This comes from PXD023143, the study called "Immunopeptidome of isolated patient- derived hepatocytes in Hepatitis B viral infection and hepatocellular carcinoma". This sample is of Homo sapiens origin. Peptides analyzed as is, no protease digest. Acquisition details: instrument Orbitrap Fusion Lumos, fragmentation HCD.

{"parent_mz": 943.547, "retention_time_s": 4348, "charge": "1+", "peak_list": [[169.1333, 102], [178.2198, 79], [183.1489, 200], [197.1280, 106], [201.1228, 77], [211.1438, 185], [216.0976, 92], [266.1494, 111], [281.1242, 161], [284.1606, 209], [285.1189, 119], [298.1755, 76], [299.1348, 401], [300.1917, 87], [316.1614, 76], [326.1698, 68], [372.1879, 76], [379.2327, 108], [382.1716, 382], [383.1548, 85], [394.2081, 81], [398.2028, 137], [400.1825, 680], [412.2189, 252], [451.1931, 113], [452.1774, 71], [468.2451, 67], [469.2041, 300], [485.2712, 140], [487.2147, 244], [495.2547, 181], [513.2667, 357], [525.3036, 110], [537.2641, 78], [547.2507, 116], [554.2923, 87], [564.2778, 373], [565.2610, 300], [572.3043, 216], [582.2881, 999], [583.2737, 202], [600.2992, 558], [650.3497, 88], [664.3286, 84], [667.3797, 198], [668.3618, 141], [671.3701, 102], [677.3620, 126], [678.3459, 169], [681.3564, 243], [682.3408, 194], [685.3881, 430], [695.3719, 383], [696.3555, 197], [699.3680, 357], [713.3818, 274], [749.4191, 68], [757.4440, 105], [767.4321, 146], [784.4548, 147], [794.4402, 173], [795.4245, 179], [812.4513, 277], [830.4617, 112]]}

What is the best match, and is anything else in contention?
LPSNTSLVI
Probability: 95%

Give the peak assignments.
582.2881: b6-H2O, 400.1825: internal PSNT, 600.2992: b6, 685.3881: a7, 299.1348: internal PSN, 695.3719: b7-H2O, 513.2667: b5, 812.4513: b8, 713.3818: b7, 412.2189: b4, 487.2147: internal PSNTS, 572.3043: a6, 583.2737: b6-NH3, 183.1489: a2, 696.3555: b7-NH3, 211.1438: b2, 495.2547: b5-H2O, 795.4245: b8-NH3, 794.4402: b8-H2O, 281.1242: internal PSN-H2O, 784.4548: a8, 485.2712: a5, 830.4617: y8, 300.1917: internal SLV, 394.2081: b4-H2O, 298.1755: b3

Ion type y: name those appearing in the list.
y8.

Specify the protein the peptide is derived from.
Mini-chromosome maintenance complex-binding protein (MCMBP, Q9BTE3), residues 450 to 458.

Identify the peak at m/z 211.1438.
m/z 211.1438 is assigned as b2, that is, the first 2 residues (LP), charge 1+.

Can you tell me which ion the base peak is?
The identity of the m/z 582.2881 peak is b6-H2O: the first 6 residues (LPSNTS), charge 1+ after loss of water.